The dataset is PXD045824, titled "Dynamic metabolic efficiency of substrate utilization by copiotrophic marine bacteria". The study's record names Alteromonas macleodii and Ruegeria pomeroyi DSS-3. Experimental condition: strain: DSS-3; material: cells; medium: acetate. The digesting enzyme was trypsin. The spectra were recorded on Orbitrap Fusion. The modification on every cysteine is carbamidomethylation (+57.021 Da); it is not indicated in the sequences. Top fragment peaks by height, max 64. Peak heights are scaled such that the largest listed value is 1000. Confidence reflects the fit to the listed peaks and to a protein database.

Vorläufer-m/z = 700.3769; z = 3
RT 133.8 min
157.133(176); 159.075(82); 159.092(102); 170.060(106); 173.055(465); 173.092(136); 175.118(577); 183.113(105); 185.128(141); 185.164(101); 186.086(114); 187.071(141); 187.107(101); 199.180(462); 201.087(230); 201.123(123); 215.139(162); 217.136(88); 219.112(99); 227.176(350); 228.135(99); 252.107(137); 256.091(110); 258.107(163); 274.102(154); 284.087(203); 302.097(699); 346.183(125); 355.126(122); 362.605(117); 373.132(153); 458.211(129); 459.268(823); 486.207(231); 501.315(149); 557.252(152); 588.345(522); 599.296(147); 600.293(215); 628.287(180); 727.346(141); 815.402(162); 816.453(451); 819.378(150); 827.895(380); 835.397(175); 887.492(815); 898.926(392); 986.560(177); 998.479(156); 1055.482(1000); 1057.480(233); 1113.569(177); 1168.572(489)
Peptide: IIVCVDDLANVADLSAAALR
Posterior probability: 0.90
PTMs: only the fixed ones
Formula: C90H155N25O30S
Precursor mass error: -0.2 ppm
Matched intensity: 29%
Backbone bonds with an ion: 8 of 19
Observed mass: 2098.109 Da
Assigned peaks: 175.118: y1+ +R, 501.315: y5+, 588.345: y6+ +S, 816.453: y8+ +DL, 887.492: y9+ +A, 986.560: y10+ +V, 227.176: b2+ +II, 815.402: b7+, 1113.569: b10+ +LAN, 199.180: a2+
Probable co-eluting peptide: DGEAASFGGHIGYNFDLGNR [z=3] - 173.055: b2+, 302.097: b3+, 346.183: y3+, 373.132: b4+, 459.268: y4+, 1055.482: y9+, 1168.572: y10+